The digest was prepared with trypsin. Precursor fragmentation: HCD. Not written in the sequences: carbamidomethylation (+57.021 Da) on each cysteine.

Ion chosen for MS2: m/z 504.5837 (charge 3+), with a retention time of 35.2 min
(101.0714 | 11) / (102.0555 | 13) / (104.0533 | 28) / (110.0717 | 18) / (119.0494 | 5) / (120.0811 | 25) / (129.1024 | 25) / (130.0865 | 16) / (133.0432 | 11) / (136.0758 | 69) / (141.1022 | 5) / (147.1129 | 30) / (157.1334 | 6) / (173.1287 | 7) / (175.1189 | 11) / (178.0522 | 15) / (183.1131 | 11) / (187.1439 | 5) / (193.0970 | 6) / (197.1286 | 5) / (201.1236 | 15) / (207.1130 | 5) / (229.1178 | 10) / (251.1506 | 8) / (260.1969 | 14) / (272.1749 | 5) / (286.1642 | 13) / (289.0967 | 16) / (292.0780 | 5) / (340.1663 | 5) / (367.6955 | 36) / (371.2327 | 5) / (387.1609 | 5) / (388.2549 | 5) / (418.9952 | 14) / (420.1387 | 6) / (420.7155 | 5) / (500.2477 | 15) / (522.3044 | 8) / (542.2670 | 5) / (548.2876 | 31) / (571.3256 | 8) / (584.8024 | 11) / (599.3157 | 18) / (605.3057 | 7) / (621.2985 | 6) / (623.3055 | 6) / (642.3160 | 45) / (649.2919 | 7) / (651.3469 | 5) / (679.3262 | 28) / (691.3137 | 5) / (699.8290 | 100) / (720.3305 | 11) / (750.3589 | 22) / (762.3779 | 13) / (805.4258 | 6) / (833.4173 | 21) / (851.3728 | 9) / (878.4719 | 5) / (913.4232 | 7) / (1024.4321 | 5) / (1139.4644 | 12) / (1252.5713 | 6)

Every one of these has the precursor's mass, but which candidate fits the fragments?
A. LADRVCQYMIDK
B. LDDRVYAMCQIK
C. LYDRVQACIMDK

B (LDDRVYAMCQIK).

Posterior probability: 0.99
Marked peaks: {"147.1129": "y1", "260.1969": "y2", "388.2549": "y3", "548.2876": "y4", "679.3262": "y5", "340.1663": "y5++", "750.3589": "y6", "913.4232": "y7", "584.8024": "y9++", "642.3160": "y10++", "699.8290": "y11++", "229.1178": "b2", "500.2477": "b4", "599.3157": "b5", "762.3779": "b6", "833.4173": "b7", "129.1024": "y1-H2O", "130.0865": "y1-NH3", "371.2327": "y3-NH3", "691.3137": "y11-NH3++", "201.1236": "a2", "805.4258": "a7", "289.0967": "internal-CQ", "292.0780": "internal-MC", "387.1609": "internal-DDR", "420.1387": "internal-MCQ", "101.0714": "imm. Q", "104.0533": "imm. M", "133.0432": "imm. C(cam)", "136.0758": "imm. Y"}